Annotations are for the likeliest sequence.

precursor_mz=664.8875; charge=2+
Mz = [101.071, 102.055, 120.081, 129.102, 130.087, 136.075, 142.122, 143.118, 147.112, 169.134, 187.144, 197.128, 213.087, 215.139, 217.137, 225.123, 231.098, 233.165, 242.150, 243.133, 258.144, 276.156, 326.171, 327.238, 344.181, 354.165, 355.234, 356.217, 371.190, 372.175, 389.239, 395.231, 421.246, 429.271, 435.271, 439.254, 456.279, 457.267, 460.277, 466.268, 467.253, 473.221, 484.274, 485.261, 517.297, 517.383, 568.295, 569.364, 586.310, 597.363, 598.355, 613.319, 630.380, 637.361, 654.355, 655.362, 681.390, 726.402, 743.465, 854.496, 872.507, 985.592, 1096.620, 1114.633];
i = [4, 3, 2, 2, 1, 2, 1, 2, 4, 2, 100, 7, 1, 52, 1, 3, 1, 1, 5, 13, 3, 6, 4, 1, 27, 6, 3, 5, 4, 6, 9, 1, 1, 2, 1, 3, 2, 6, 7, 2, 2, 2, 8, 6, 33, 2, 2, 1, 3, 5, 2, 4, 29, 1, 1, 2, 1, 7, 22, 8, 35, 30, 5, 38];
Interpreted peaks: immonium E 102.055, y1-H2O 129.102, y1-NH3 130.087, y1 147.112, a2 187.144, b2-H2O 197.128, b2 215.139, internal-LE-H2O 225.123, internal-LGA 242.150, internal-LE 243.133, y2-H2O 258.144, y2 276.156, b3-H2O 326.171, b3 344.181, internal-EIE-H2O 354.165, internal-ILGA 355.234, internal-LEI 356.217, internal-GALE 371.190, internal-EIE 372.175, y3 389.239, a4 429.271, b4-H2O 439.254, b4 457.267, y4 460.277, internal-LEIE 485.261, y5 517.297, b5-H2O 568.295, b5 586.310, y6 630.380, y7 743.465, y8-H2O 854.496, y8 872.507, y9 985.592, y10-H2O 1096.620, y10 1114.633
Proposed sequence: TLEIEILGALEK [0.99]
Mods: none
Formula: C60H105N13O20
Monoisotopic mass: 1327.7599 Da
Precursor mass error: +0.4 ppm
Intensity explained: 88%
Measured neutral mass: 1327.760 Da

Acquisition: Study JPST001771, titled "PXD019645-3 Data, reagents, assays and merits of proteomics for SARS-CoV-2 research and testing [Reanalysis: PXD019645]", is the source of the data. Recorded for this sample: material: cells. Enzyme: trypsin. Which instrument? Orbitrap Fusion Lumos.